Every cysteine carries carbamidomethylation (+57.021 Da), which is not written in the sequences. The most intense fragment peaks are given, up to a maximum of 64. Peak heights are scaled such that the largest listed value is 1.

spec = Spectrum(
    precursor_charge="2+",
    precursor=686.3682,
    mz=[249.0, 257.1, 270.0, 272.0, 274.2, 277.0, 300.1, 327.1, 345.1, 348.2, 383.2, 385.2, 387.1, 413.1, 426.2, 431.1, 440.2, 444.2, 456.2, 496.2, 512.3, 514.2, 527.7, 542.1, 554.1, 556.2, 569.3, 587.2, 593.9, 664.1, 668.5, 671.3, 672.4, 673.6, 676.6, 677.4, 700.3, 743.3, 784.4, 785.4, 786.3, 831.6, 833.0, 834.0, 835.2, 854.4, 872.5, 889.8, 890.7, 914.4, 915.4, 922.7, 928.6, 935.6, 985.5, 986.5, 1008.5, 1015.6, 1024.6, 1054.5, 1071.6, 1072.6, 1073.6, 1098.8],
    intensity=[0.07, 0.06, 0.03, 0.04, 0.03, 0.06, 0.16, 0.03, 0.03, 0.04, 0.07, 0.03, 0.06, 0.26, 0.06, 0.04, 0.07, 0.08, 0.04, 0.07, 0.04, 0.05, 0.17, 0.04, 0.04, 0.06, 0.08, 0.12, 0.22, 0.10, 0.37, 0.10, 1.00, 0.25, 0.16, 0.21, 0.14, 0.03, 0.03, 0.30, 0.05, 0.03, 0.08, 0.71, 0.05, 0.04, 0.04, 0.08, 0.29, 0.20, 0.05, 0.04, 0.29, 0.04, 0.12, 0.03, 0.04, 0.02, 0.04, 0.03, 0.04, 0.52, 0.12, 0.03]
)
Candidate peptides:
1) LWSAEIPNLYR[Label:13C(6)15N(4)] (confident, 99%)
Precursor error: -0.3 ppm
Explained intensity: 46%
From protein: Beta-galactosidase (lacZ, P00722)
Taxon: Escherichia coli
Observed mass: 1370.722 Da
Order not fixed by the main ion series: L1-W2, P7-L9, Y10-R11
Labelled peaks: 348.2 -> y2, 672.4 -> y5, 785.4 -> y6, 914.4 -> y7, 985.5 -> y8, 1072.6 -> y9, 300.1 -> b2, 387.1 -> b3, 587.2 -> b5, 700.3 -> b6, 1024.6 -> b9, 444.2 -> y3-17, 1054.5 -> y9-18, 527.7 -> y9-18^2, 440.2 -> b4-18, 569.3 -> b5-18, 272.0 -> a2, 677.4 -> precursor-18^2, 786.3 -> y6 iso1, 915.4 -> y7 iso1, 986.5 -> y8 iso1, 1073.6 -> y9 iso1

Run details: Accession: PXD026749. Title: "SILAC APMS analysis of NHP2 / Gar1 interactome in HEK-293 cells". The sample material stems from Homo sapiens. Affinity purification coupled to triple SILAC quantification was used to map the interactomes of the box H/ACA RNP core proteins NHP2 and GAR1 in human cells, to identify assembly intermediates and associated factors. GFP-tagged baits were induced for 3 h in stable cell lines, and GFP-Trap immunoprecipitates from differently labelled control and bait cells were pooled and analysed together. Recorded for this sample: strain: HEK293 Flp-In T-REx; material: GFP-Trap immunoprecipitate from whole-cell extract; treatment: doxycycline induction of GFP-tagged bait; time: 3 h induction; extract: SDS-PAGE gel slices, in-gel trypsin digest; mixed silac conditions: parental control cells (light), GFP-NHP2 (medium), GFP-GAR1 (heavy). Digestion: trypsin. Acquisition instrument: LTQ Orbitrap Elite. The fragment scans are low resolution (about ±0.5 m/z).